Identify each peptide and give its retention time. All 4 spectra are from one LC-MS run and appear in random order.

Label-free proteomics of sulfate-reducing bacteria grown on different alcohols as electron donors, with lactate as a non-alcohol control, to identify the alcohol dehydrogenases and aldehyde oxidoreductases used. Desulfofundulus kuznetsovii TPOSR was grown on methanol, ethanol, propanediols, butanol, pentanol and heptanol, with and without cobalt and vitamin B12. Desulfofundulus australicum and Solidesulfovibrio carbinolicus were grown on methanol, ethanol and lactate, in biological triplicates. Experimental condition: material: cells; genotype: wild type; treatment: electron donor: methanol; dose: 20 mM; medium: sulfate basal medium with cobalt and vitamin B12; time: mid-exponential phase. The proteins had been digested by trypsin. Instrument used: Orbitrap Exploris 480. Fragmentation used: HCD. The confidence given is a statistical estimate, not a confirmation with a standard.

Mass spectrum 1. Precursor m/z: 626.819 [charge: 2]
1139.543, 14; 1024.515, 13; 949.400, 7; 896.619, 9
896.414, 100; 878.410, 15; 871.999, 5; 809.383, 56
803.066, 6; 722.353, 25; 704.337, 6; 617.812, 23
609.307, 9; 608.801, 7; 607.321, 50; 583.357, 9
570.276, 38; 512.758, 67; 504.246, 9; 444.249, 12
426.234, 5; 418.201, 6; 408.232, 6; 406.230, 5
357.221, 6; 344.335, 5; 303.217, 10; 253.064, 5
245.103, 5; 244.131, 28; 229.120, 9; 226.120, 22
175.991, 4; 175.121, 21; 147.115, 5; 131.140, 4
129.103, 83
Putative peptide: IDKSSN[Deamidated]GFVER 98%
Ions assigned:
  175.121 y1
  229.120 b2
  244.131 internal DK
  357.221 b3
  426.234 b4-H2O
  444.249 b4
  504.246 y9-NH3²⁺
  512.758 y9²⁺
  570.276 y10²⁺
  607.321 y5
  617.812 prec-H2O²⁺
  704.337 y6-H2O
  722.353 y6
  809.383 y7
  878.410 y8-H2O
  896.414 y8
  1024.515 y9
  1139.543 y10
Recorded at 12.8 min

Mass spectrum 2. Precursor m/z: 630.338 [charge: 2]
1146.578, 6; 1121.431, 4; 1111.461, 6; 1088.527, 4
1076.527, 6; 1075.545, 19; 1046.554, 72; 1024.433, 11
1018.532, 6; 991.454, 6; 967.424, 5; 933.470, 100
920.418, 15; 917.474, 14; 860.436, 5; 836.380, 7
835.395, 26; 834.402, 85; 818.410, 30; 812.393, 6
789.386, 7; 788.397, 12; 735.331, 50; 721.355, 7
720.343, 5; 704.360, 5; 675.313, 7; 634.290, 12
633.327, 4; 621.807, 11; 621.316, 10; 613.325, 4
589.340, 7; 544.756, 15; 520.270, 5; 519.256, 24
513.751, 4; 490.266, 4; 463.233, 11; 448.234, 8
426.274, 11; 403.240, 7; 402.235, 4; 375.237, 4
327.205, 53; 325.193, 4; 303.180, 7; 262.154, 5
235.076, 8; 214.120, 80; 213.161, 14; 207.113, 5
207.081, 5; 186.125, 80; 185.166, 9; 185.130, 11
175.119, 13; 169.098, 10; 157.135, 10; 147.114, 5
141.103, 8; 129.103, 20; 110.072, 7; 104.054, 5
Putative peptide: NVIVVTDSEGAR 99%
Ions assigned:
  175.119 y1
  185.166 internal VI-CO
  186.125 a2
  213.161 internal VI
  214.120 b2
  303.180 y3
  327.205 b3
  426.274 b4
  519.256 y5
  735.331 y7
  834.402 y8
  933.470 y9
  1046.554 y10
Recorded at 18.1 min

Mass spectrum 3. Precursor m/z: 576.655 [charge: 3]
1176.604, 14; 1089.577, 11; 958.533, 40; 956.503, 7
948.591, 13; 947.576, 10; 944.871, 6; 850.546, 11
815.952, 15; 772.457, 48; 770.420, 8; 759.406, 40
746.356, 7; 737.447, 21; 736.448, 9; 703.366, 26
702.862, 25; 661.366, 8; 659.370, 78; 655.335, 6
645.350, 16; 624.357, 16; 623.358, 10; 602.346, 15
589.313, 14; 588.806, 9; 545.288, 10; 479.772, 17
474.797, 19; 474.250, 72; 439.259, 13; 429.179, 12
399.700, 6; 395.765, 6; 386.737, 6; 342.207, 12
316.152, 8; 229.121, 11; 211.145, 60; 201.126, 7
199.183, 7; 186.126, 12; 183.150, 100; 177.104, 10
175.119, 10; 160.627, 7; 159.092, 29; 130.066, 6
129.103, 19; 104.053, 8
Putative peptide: PLIDLSMWLGKPMAR 99%
Ions assigned:
  104.053 immonium M
  159.092 immonium W
  175.119 y1
  183.150 a2
  186.126 internal GK
  201.126 internal LS
  211.145 b2
  229.121 internal ID
  316.152 internal DLS
  342.207 internal LID
  439.259 b4
  474.250 y4
  479.772 y8²⁺
  545.288 y9²⁺
  588.806 y10²⁺
  602.346 y5
  645.350 y11²⁺
  659.370 y6
  702.862 y12²⁺
  703.366 y12²⁺ iso1
  759.406 y13²⁺
  770.420 b7
  772.457 y7
  815.952 y14²⁺
  956.503 b8
  958.533 y8
  1089.577 y9
  1176.604 y10
Recorded at 50.6 min

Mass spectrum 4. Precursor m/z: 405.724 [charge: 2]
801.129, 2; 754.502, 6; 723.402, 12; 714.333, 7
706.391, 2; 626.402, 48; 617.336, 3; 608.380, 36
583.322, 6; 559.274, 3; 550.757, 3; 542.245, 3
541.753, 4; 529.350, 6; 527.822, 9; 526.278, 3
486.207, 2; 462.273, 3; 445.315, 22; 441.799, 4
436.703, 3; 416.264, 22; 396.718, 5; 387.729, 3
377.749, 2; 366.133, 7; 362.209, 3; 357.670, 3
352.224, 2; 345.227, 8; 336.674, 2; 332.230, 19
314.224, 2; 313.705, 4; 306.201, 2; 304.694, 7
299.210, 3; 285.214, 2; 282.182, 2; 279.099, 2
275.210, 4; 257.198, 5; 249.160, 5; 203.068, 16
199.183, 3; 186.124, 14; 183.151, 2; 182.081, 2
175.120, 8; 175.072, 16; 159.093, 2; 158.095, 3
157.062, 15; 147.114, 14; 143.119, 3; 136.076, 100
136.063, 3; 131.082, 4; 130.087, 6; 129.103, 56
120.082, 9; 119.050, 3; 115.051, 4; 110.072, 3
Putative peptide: SDYLGKK 99%
Ions assigned:
  129.103 y1-H2O
  130.087 y1-NH3
  136.076 immonium Y
  147.114 y1
  175.072 a2
  186.124 internal GK
  203.068 b2
  257.198 y2-H2O
  275.210 y2
  279.099 internal DY
  299.210 internal LGK
  304.694 y5²⁺
  332.230 y3
  362.209 y6²⁺
  366.133 b3
  396.718 prec-H2O²⁺
  445.315 y4
  462.273 internal YLGK
  608.380 y5
  706.391 y6-NH3
  723.402 y6
Recorded at 13.3 min